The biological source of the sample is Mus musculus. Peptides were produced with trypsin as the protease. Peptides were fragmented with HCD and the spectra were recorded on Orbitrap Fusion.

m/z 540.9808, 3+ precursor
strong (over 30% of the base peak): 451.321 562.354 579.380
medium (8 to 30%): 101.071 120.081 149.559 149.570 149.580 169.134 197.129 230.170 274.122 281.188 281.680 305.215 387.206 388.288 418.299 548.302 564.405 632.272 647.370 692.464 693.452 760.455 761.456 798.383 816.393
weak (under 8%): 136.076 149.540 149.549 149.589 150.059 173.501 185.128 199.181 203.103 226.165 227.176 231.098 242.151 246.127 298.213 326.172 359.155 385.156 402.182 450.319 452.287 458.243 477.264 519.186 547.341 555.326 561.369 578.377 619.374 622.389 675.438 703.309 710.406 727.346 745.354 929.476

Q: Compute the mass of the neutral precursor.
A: It is 1619.921 Da, since (m/z − 1.00728) × 3 gives that value.

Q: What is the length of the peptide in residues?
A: 11 residues in total.

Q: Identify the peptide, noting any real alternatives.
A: TEQC[Carbamidomethyl]LLALLQK[TMTpro] (99%)

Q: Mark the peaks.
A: 451.321 (y1) | 226.165 (y1 2+) | 579.380 (y2) | 692.464 (y3) | 231.098 (b2) | 359.155 (b3) | 519.186 (b4) | 632.272 (b5) | 745.354 (b6) | 816.393 (b7) | 929.476 (b8) | 561.369 (y2-H2O) | 562.354 (y2-NH3) | 281.680 (y2-NH3 2+) | 675.438 (y3-NH3) | 727.346 (b6-H2O) | 798.383 (b7-H2O) | 203.103 (a2) | 185.128 (int(LA)) | 199.181 (int(LL-CO)) | 227.176 (int(LL)) | 242.151 (int(LQ)) | 246.127 (int(C[Carbamidomethyl]L-CO)) | 274.122 (int(C[Carbamidomethyl]L)) | 298.213 (int(LLA)) | 387.206 (int(C[Carbamidomethyl]LL)) | 402.182 (int(QC[Carbamidomethyl]L)) | 458.243 (int(C[Carbamidomethyl]LLA)) | 101.071 (Q immonium) | 305.215 (intact tag)

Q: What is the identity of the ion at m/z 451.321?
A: m/z 451.321 is due to y1, that is, the last residue (K), charge 1+.

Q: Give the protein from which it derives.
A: Tyrosine-protein kinase BAZ1B (Baz1b, Q9Z277), residues 1428 to 1438.

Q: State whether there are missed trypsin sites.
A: None were missed.